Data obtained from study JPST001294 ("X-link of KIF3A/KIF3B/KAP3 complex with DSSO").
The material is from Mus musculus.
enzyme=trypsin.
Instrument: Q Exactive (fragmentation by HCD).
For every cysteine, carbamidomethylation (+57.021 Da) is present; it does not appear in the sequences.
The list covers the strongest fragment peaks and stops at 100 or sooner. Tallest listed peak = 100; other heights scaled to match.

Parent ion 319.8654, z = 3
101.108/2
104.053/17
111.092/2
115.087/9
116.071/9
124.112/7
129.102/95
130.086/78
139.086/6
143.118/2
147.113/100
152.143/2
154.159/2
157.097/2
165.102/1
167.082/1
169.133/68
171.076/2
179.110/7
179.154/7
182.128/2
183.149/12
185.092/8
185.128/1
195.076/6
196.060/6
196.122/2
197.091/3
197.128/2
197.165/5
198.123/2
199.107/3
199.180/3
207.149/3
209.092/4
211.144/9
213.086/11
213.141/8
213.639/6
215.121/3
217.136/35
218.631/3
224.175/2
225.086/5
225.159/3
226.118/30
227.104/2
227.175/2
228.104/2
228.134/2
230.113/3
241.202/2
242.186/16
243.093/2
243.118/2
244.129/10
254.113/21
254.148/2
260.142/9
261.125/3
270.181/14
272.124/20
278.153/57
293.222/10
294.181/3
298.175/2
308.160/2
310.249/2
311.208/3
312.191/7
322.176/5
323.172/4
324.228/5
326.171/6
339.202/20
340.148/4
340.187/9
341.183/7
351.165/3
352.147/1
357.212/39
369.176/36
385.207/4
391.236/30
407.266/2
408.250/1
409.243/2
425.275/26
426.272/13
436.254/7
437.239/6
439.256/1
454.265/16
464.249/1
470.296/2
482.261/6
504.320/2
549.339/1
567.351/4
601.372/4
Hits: {"LKDPLLMK": "almost certain, 98%"}
Molecular formula: C44H80N10O11S; Calculated monoisotopic mass: 956.5729 Da; Precursor error: +1.6 ppm; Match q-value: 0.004; Taxon: Mus musculus
Peak assignments:
147.113: y1+
278.153: y2+
391.236: y3+
196.122: y3++
504.320: y4+
601.372: y5+
242.186: b2+
357.212: b3+
179.110: b3++
454.265: b4+
567.351: b5+
129.102: y1-H2O+
130.086: y1-NH3+
260.142: y2-H2O+
261.125: y2-NH3+
224.175: b2-H2O+
225.159: b2-NH3+
339.202: b3-H2O+
340.187: b3-NH3+
436.254: b4-H2O+
437.239: b4-NH3+
218.631: b4-H2O++
549.339: b5-H2O+
426.272: a4+
183.149: int(PL-CO)
185.092: int(DP-CO)
199.180: int(LL-CO)
211.144: int(PL)
213.086: int(DP)
227.175: int(LL)
244.129: int(KD)
324.228: int(PLL)
326.171: int(DPL)
341.183: int(KDP)
439.256: int(DPLL)
101.108: imm. K
104.053: imm. M